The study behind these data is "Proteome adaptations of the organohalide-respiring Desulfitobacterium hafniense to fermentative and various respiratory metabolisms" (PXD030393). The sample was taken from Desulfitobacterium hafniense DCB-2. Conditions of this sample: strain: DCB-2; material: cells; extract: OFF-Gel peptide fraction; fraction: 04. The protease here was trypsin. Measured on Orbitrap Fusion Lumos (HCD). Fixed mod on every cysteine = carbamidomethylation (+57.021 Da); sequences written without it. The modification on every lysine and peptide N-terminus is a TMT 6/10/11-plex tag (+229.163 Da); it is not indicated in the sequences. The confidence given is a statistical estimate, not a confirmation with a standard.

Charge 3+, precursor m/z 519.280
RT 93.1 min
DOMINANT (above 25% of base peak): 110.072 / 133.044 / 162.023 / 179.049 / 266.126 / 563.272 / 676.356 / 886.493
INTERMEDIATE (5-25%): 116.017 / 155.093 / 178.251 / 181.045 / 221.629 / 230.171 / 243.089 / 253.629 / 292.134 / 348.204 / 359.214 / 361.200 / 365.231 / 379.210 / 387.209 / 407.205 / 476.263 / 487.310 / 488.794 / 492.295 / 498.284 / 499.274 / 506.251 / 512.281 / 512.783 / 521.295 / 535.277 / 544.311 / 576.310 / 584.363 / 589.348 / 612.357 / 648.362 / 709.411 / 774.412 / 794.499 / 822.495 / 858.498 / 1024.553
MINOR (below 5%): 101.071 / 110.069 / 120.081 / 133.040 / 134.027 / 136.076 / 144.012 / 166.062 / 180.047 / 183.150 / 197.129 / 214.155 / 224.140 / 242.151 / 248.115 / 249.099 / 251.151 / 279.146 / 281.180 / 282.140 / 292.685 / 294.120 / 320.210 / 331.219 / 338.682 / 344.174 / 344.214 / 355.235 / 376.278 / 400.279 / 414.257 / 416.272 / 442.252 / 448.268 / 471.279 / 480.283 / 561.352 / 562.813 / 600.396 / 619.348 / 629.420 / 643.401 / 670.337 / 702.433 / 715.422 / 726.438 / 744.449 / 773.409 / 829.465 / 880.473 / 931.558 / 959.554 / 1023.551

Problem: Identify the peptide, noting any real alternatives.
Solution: EM(ox)GLPIHQLIC
Match probability: 0.99

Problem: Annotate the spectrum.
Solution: immonium Q (101.071); immonium H (110.072); immonium C(cam) (133.044); y1 (179.049); internal QL-CO (214.155); intact tag (230.171); internal QL (242.151); internal IH (251.151); internal HQ (266.126); y2 (292.134); a1 (331.219); internal PIH (348.204); internal QLI (355.235); b1 (359.214); internal IHQ (379.210); y3-H2O (387.209); b2-CH4SO (442.252); internal PIHQ (476.263); internal IHQL (492.295); b3-CH4SO (499.274); b2 (506.251); b7^2 (512.281); b7^2 M+1 (512.783); a3 (535.277); b3 (563.272); b8^2 (576.310); internal PIHQL (589.348); b4-CH4SO (612.357); a4 (648.362); y5 (670.337); b4 (676.356); internal PIHQLI (702.433); b5-CH4SO (709.411); b5 (773.409); b6-CH4SO (822.495); a6 (858.498); y7 (880.473); b6 (886.493); b7-CH4SO (959.554); b7 (1023.551)

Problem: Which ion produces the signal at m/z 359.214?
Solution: For m/z 359.214, the assignment is b1: the first residue (E), charge 1+.

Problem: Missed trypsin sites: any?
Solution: No, none.